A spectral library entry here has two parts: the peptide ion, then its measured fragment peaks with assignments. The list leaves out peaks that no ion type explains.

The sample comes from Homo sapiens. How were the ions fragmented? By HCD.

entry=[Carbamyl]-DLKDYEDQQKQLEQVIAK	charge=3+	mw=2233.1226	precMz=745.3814
Peak m/z	RA	assignment
200.139	281	y2-H2O+
201.124	261	y2-NH3+
218.150	1000	y2+
242.186	168	int LK
244.093	147	int DQ
251.103	219	int DY-CO
258.107	140	int EQ
279.097	166	int DY
331.234	525	y3+
357.214	146	int LKD
371.193	274	int QLE
430.303	212	y4+
470.262	150	int LEQV
515.247	161	b4+
648.375	176	y11-NH3++
687.403	234	y6+
800.486	372	y7+
807.357	177	b6+
860.446	185	y14++
917.966	257	y15++
918.465	470	y15++ 13C
922.382	165	b7+
928.543	386	y8+
1056.640	265	y9+
END
Match confidence: 99%